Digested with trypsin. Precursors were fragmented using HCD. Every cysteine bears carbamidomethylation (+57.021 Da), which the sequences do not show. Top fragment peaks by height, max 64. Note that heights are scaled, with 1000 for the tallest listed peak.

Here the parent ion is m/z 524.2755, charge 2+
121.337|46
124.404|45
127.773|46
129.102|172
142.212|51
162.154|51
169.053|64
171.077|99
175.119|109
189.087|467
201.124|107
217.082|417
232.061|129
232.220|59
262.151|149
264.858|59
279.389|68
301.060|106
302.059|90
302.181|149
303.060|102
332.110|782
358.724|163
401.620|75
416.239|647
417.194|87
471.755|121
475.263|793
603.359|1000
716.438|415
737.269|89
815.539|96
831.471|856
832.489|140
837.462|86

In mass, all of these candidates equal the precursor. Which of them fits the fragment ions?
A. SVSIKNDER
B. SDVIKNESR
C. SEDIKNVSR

Final answer: C, SEDIKNVSR. Matched b and y fragment ions: 1 for A, 2 for B and 11 for C.

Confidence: very high, 99%
Peaks accounted for:
- 175.119: y1
- 189.087: a2
- 217.082: b2
- 262.151: y2
- 302.181: y5++
- 332.110: b3
- 358.724: y6++
- 416.239: y7++
- 471.755: y8-H2O++
- 475.263: y4
- 603.359: y5
- 716.438: y6
- 831.471: y7